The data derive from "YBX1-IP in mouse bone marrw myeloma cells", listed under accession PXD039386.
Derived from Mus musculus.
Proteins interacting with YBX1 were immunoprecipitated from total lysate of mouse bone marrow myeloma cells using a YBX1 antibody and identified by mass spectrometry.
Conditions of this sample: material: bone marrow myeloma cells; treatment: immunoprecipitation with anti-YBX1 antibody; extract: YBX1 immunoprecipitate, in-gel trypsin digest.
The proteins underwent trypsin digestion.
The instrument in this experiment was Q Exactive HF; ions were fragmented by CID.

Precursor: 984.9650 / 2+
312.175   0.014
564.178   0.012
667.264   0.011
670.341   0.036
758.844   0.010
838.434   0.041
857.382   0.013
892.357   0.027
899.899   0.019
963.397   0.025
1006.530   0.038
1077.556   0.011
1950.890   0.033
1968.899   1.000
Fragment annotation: 312.175 [y2]; 670.341 [y5]; 838.434 [y7]; 892.357 [b10]; 899.899 [y18++]; 963.397 [b11]; 1006.530 [y9]; 1077.556 [y10]; 1968.899 [precursor]
Possible peptides:
1) VASASGGSC(+57.02)DAPAPAPFNHR (probable)
Modifications: carbamidomethylation on C9; Theoretical neutral mass: 1967.8908 Da; Precursor error: +12.5 ppm; Bond coverage: 6 of 19; Source protein: Drebrin (Dbn1, Q9QXS6); Location: 300-319; Protein's organism: Mus musculus; Measured neutral mass: 1967.915 Da